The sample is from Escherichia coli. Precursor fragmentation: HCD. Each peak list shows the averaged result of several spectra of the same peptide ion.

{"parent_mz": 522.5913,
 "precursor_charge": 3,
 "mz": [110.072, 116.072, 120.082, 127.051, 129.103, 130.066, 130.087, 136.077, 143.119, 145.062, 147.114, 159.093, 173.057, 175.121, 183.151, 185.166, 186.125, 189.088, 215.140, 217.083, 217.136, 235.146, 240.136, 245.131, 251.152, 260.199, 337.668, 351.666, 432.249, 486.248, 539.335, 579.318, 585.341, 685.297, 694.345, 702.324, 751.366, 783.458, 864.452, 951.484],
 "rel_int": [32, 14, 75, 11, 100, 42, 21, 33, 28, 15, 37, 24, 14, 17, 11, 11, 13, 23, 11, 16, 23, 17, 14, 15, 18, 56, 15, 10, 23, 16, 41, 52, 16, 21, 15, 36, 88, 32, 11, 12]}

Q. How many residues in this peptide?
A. Residues: 14.

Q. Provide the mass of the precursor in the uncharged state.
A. M = (m/z − 1.00728) × 3 = 1564.752 Da.

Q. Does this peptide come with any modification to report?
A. No, none to report.

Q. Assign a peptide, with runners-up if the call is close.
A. SEKNWGIGDFGDLK
Confidence: 99%

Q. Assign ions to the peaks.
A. y1-18 129.103, y7 751.366, imm. F 120.082, y2 260.199, y5 579.318, y1 147.114, b6 702.324, imm. W 159.093, a2 189.088, y4 432.249, b6-17 685.297, y1-17 130.087, int. KNWG 486.248, b2 217.083, int. GD-28 145.062, y6 694.345, int. GD 173.057, y8 864.452, b6^2 351.666

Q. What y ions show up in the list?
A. y1, y2, y4, y5, y6, y7 and y8.

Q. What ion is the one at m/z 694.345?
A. Ion: y6. m/z: 694.345. Corresponds to the last 6 residues (DFGDLK), charge 1+.